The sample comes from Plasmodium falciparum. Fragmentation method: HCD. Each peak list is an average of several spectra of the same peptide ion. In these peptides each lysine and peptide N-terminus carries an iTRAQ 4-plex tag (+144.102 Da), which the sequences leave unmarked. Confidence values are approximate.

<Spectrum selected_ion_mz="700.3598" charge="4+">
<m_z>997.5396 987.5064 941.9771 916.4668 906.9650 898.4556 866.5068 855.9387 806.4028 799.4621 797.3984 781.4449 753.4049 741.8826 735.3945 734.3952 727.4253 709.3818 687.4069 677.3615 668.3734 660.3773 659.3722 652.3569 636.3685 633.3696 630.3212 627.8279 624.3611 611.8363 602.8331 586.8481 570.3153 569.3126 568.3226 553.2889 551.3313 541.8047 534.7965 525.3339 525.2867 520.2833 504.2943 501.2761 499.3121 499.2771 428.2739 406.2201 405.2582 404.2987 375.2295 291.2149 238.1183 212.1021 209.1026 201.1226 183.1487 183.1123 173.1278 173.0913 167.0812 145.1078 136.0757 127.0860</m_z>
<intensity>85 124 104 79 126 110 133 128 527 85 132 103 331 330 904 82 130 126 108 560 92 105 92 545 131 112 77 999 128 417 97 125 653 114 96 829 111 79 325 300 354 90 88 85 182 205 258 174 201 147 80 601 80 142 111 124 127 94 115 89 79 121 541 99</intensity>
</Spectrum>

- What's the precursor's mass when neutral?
  Using (m/z − 1.00728) × 4, the mass is 2797.410 Da.

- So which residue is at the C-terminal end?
  Lysine [K].

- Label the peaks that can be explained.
  291.2149 → y1
428.2739 → y2
866.5068 → y6
997.5396 → y7
499.2771 → y7++
534.7965 → y8++
570.3153 → y9++
627.8279 → y10++
677.3615 → y11++
741.8826 → y12++
806.4028 → y13++
855.9387 → y14++
941.9771 → y16++
406.2201 → b3
553.2889 → b4
652.3569 → b5
753.4049 → b6
916.4668 → b7
987.5064 → b8
797.3984 → y13-H2O++
735.3945 → b6-H2O
898.4556 → b7-H2O
525.2867 → a4
624.3611 → a5
173.0913 → internal AT
173.1278 → internal VT-CO
183.1123 → internal VT-H2O
201.1226 → internal VT
136.0757 → imm(Y)
145.1078 → cleaved tag

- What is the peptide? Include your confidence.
  GFGFVTYATVEEVDAAMNARPHK, probability 99%